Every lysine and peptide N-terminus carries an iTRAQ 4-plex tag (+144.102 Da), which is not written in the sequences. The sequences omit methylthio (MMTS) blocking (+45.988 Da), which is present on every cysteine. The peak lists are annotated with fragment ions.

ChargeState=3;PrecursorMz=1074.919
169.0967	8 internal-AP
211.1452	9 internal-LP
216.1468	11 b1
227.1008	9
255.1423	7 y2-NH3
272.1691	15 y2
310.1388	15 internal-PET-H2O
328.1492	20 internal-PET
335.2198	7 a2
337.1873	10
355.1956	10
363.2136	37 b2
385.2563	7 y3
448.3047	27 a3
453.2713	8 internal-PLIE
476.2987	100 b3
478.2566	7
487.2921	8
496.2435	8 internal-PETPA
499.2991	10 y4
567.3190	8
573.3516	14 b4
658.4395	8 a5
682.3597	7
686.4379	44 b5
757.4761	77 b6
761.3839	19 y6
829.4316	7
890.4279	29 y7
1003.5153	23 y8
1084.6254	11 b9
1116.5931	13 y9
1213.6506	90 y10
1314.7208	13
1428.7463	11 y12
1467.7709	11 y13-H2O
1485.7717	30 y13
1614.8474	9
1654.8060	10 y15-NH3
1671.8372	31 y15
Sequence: AFLPLAPETPAVSLGEGNTPLIECINLPR
Confidence: 0.99
Formula: C142[13C]3H236N35[15N]O42S2; Calculated mass: 3221.6950 Da; Matched intensity: 89%; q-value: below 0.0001; Measured neutral mass: 3221.735 Da; Stretches of unproven order: P7-T9, P10-L14, G15-E16, N18-T19, C24-I25, P28-R29

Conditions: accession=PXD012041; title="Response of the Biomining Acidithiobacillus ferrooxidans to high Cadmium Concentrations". The sample analysed here came from Acidithiobacillus ferrooxidans ATCC 53993. Peptides were produced with trypsin as the protease. Acquired on TripleTOF 5600.